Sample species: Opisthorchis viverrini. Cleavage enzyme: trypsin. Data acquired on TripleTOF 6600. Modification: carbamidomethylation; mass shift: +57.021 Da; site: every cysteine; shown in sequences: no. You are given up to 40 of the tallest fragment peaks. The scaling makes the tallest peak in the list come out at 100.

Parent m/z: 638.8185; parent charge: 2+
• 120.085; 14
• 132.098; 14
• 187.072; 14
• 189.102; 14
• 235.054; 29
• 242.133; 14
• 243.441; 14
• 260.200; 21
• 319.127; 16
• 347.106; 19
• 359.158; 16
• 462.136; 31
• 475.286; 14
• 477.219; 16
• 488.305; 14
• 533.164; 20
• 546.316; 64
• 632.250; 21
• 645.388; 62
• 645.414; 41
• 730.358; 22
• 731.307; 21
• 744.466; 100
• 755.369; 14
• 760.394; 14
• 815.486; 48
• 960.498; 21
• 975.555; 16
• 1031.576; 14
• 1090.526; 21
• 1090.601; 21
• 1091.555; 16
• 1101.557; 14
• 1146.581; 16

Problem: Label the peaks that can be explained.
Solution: 260.200 y2; 475.286 y4; 546.316 y5; 645.388 y6; 744.466 y7; 815.486 y8; 975.555 y9; 1090.526 y10; 187.072 b2; 462.136 b4; 533.164 b5; 632.250 b6; 731.307 b7; 347.106 internal DCA

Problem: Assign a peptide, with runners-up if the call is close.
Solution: GEDCAVVASQLK
Posterior probability: 99%